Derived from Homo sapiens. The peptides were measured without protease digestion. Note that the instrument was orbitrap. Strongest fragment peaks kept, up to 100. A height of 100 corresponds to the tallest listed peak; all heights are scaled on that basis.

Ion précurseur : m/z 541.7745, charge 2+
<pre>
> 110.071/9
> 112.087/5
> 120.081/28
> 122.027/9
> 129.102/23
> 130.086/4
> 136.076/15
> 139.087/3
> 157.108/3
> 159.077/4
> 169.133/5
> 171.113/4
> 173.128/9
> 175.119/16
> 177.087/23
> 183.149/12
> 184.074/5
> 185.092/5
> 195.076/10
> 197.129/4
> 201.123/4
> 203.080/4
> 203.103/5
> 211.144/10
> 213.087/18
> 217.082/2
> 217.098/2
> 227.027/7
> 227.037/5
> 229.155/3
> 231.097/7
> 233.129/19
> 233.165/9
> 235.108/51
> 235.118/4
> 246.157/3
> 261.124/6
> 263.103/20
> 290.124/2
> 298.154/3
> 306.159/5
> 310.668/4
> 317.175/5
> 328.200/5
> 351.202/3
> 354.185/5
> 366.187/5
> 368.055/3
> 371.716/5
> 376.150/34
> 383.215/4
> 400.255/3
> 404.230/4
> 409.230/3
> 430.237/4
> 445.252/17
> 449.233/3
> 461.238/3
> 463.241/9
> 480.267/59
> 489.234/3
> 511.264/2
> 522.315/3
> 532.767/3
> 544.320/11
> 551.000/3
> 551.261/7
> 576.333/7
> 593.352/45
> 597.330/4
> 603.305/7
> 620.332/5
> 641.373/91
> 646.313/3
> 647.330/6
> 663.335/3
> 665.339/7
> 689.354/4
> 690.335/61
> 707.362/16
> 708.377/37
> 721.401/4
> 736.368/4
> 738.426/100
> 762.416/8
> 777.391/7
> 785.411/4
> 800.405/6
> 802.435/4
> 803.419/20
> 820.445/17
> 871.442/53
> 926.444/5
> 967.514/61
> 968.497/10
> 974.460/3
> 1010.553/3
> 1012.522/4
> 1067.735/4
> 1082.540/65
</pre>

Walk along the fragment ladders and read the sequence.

Precursor record: m/z 541.7745 | charge 2+ | neutral mass 1081.534 Da.

From the C-terminus, the y series, with water plus one proton (19.018) as its origin:
y1 175.119: +156.101 = R
y2 306.159: +131.040 = M
y? 620.332: +314.173 = maybe K + W; order not shown
y? 707.362: +87.030 = S
y? 820.445: +113.083 = L/I
y? 967.514: +147.069 = F
From: last y ion; to: whole peptide (MH+); difference: 115.03 = D

b series, read from the N-terminus, starting from a proton (1.007):
b2 263.103: +262.096 = maybe D + F, or M + M; order not shown
b? 777.391: +514.288 = an open gap
Subtracting water and the last b ion from MH+: 287.14 = maybe M + R, or T + W; order not shown

What the steps support is DFLS<314.173>MR; they leave the rest open. Read L as L or I.

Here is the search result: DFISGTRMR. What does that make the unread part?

Gap 314.173 -> GTR (314.170)
Whole peptide: calculated 1081.534 Da, measured 1081.534.

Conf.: very strong, 99%
Identified fragments: y1 at 175.12 | y2 at 306.16 | y5 at 620.33 | y5 2+ at 310.67 | y6 at 707.36 | y6 2+ at 354.19 | y7 at 820.45 | y8 at 967.51 | b2 at 263.10 | b7 at 777.39 | y1-H2O at 157.11 | y5-NH3 at 603.31 | y6-H2O at 689.35 | y6-NH3 at 690.34 | y7-H2O at 802.44 | y7-NH3 at 803.42 | a2 at 235.11 | precursor-H2O 2+ at 532.77 | precursor at 1082.54 | immonium R-NH3 at 112.09 | immonium F at 120.08